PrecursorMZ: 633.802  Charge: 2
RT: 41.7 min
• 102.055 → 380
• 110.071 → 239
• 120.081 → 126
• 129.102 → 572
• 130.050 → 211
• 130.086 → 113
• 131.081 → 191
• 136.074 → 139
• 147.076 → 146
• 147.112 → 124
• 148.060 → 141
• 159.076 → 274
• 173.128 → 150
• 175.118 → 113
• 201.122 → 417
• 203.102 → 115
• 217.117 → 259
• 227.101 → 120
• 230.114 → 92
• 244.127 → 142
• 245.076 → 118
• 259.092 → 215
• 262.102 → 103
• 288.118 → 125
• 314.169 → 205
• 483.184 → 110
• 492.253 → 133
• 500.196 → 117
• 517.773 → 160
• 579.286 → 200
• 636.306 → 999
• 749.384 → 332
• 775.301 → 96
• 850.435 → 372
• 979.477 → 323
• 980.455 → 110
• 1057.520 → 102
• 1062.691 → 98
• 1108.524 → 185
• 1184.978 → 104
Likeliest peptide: SAEETIGSGPYR (very strong, 99%)
Monoisotopic mass: 1265.5888 Da | Protein: ABC transporter substrate-binding protein (GXM18_23320, A0ABX6JDH6) | Location: 201-212 | Specificity: one end was not made by the enzyme | Residues whose order the peaks leave open: S1-A2, G9-Y11
Labelled peaks: 175.118 (y1) | 492.253 (y4) | 579.286 (y5) | 636.306 (y6) | 749.384 (y7) | 850.435 (y8) | 979.477 (y9) | 1108.524 (y10) | 159.076 (b2) | 288.118 (b3) | 500.196 (b5-H2O) | 131.081 (a2) | 259.092 (internal EE) | 102.055 (immonium E) | 136.074 (immonium Y)

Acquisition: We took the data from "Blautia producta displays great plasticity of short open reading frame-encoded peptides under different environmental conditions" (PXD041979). Organism(s): Blautia producta ATCC 27340 = DSM 2950. Sample conditions: strain: DSM 2950; genome: CP039126; material: cells; time: exponential phase; medium: YCFA; extract: low-molecular-weight fraction, basic depletion (ACN/TEAB). Proteolysis was carried out with trypsin. Fragmentation used: HCD.